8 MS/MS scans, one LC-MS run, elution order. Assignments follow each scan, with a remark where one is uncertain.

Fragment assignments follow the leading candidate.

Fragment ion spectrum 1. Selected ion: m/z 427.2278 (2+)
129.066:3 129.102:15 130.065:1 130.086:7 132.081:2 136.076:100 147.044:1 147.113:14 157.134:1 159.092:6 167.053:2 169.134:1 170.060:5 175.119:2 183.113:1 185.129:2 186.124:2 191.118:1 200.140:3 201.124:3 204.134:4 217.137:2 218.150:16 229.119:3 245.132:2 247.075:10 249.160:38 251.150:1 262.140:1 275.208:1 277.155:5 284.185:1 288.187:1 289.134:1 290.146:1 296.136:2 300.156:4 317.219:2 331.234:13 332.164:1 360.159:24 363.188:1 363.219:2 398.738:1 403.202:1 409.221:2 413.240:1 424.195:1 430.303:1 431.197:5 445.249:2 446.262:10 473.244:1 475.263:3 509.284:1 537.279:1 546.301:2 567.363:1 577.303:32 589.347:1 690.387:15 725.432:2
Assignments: 147.11 y1, 218.15 y2, 331.23 y3, 446.26 y4, 577.30 y5, 690.39 y6, 277.16 b2, 129.10 y1-H2O, 130.09 y1-NH3, 200.14 y2-H2O, 201.12 y2-NH3, 249.16 a2, 157.13 internal-LA-CO, 185.13 internal-LA, 217.14 internal-LM-CO, 229.12 internal-DL, 245.13 internal-LM, 247.08 internal-MD, 300.16 internal-DLA, 360.16 internal-LMD, 431.20 internal-MDLA, 473.24 internal-LMDL, 136.08 imm(Y)
First choice: YLMDLAK
Estimated probability: 0.98
Neutral mass: 852.441 Da

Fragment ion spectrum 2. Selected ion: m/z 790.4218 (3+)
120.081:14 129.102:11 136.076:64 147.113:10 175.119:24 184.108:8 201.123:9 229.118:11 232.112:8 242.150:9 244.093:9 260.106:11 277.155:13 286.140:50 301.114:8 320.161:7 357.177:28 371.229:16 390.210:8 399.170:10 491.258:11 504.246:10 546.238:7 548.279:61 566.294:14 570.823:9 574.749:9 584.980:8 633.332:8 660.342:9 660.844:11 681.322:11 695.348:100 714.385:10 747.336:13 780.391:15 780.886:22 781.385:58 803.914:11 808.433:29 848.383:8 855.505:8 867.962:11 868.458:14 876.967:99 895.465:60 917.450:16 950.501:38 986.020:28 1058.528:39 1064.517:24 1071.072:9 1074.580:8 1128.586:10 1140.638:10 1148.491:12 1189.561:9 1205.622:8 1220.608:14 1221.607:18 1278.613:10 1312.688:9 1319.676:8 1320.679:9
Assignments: nothing assigned
First choice: unidentified
Neutral mass: 2368.244 Da
Seems to contain ions of: M[Oxidation]DKDQLTNEGYYSIFGTSGAR/3 at m/z 790.36, with 175.12 y1, 390.21 y4, 491.26 y5, 548.28 y6, 695.35 y7, 747.34 b6, 808.43 y8, 848.38 b7, 895.47 y9, 1058.53 y10, 1148.49 b10, 1278.61 y12

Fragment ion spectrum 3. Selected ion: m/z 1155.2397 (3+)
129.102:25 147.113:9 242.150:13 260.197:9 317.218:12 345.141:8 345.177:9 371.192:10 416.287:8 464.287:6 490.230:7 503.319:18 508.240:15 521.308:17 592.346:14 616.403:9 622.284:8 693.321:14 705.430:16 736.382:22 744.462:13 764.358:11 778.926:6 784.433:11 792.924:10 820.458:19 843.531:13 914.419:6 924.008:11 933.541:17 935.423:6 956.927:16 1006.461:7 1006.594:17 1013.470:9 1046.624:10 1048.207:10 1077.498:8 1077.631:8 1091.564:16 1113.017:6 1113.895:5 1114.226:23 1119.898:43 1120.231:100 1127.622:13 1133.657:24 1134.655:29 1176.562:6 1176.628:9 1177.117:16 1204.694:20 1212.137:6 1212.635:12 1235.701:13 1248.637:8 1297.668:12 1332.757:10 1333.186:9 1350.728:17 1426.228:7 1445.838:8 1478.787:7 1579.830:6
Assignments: nothing assigned
First choice: unidentified
Neutral mass: 3462.697 Da
Seems to contain ions of: LQEVTGRPFVTAGDLVEATQDTGAYVQISGVLK/3 at m/z 1154.94, with 147.11 y1, 242.15 b2, 260.20 y2, 371.19 b3, 416.29 y4, 503.32 y5, 616.40 y6, 744.46 y7, 784.43 b7, 843.53 y8, 1006.59 y9, 1077.63 y10, 1127.62 b10, 1134.66 y11, 1235.70 y12, 1350.73 y13, 1478.79 y14, 1579.83 y15

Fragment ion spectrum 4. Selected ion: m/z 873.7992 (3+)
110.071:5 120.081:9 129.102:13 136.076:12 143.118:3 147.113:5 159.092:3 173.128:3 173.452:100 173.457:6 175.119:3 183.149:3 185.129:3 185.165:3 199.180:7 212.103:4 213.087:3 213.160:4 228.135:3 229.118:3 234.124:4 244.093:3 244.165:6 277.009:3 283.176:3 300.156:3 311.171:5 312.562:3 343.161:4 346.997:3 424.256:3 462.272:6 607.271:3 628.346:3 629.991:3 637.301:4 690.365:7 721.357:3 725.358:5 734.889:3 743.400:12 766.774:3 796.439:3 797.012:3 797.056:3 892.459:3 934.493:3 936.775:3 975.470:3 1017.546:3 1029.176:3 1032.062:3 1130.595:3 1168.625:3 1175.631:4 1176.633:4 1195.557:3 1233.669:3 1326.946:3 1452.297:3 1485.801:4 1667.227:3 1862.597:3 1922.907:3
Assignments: nothing assigned
First choice: no reliable match
Neutral mass: 2618.376 Da

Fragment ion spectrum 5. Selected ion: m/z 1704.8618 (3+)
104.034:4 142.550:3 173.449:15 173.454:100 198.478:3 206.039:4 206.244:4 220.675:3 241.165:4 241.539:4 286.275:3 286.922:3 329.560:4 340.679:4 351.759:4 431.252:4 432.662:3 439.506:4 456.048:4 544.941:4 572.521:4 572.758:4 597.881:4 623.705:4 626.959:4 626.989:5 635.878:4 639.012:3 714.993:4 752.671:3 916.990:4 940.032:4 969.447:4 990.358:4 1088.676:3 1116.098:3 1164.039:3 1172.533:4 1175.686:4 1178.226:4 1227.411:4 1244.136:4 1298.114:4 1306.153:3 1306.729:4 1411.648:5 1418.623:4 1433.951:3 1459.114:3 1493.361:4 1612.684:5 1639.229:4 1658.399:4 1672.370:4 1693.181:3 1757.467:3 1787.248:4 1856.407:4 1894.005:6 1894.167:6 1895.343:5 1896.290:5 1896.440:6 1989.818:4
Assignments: nothing assigned
First choice: unassigned
Neutral mass: 5111.564 Da

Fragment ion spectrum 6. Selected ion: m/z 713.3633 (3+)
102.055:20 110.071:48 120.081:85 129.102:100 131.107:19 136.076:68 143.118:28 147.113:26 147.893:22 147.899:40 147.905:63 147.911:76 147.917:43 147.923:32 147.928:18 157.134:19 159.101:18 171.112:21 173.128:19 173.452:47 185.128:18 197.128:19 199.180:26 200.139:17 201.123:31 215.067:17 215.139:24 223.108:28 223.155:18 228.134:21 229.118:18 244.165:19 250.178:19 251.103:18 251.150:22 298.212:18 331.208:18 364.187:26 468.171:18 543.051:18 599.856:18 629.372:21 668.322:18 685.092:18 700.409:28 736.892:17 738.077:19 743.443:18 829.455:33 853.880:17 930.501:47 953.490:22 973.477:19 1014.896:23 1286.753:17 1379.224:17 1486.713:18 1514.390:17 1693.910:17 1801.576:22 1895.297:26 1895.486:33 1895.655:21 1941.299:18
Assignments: nothing assigned
First choice: no peptide assigned
Neutral mass: 2137.068 Da
Seems to contain ions of: SYLIDLNYDITEAANIGVR/3 at m/z 714.04, with 251.10 b2, 331.21 y3, 364.19 b3, 629.37 y6, 700.41 y7, 829.46 y8, 930.50 y9

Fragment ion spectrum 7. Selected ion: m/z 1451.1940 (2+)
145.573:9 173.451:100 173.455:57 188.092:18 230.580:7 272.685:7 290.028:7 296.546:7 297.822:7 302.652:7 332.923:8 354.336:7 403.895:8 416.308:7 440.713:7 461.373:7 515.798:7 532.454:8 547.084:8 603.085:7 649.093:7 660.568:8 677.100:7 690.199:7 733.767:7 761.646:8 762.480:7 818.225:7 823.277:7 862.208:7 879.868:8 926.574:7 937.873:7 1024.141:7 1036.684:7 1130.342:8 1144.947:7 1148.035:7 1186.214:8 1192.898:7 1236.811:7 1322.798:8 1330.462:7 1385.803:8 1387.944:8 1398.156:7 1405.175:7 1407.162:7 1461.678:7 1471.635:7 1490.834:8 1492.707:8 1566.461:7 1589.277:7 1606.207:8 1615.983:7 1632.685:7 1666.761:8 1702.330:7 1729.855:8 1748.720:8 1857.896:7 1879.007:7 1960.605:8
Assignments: nothing assigned
First choice: not identified
Neutral mass: 2900.373 Da

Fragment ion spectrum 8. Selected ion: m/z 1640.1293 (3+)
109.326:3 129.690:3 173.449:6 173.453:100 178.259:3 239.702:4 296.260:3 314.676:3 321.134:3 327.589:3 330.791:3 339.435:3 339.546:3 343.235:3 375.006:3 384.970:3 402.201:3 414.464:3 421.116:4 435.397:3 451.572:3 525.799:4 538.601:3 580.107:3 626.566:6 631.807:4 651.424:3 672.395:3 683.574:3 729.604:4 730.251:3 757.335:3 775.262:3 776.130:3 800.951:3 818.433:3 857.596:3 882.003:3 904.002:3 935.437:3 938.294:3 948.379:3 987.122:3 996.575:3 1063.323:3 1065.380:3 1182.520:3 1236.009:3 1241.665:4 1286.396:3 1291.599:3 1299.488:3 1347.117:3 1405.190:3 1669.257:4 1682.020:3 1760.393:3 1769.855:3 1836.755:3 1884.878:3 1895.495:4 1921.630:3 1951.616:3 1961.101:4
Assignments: nothing assigned
First choice: unknown
Neutral mass: 4917.366 Da

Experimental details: The study covers Sulfurospirillum multivorans and Sulfurospirillum cavolei NBRC 109482. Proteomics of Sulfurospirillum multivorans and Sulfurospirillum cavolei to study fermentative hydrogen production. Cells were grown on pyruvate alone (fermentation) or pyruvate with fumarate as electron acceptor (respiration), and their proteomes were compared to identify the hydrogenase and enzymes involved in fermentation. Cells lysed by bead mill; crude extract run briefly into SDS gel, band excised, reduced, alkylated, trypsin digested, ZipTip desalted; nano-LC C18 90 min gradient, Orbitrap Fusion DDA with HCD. The sample: material: cells; extract: crude extract, short SDS gel cleanup. Proteins were digested with trypsin. MS instrument: Orbitrap Fusion | fragmentation: HCD.